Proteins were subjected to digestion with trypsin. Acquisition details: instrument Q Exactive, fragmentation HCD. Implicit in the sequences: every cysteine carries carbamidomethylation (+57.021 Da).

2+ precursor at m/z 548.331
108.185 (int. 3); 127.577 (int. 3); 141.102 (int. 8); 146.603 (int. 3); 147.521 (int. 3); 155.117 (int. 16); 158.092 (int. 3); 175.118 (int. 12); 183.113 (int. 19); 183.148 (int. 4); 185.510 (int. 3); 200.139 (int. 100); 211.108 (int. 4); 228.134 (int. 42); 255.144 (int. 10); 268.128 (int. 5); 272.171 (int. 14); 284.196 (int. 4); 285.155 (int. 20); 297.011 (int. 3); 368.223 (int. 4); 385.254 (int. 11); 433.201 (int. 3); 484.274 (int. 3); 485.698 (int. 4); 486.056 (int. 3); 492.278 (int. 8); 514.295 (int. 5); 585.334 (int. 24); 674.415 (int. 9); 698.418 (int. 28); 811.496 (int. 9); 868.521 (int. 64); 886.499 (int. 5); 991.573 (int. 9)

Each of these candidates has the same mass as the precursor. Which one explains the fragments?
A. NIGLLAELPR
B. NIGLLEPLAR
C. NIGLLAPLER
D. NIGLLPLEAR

The peptide is NIGLLAELPR (A). Tally of matched b and y ions: 10 for A, 7 for B, 8 for C and 7 for D.

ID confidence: high, 99%
Labelled peaks: 158.09 [y1-NH3] | 175.12 [y1] | 200.14 [a2] | 211.11 [b2-NH3] | 228.13 [b2] | 255.14 [y2-NH3] | 268.13 [b3-NH3] | 272.17 [y2] | 284.20 [internal IGL] | 285.16 [b3] | 385.25 [y3] | 514.30 [y4] | 585.33 [y5] | 698.42 [y6] | 811.50 [y7] | 868.52 [y8]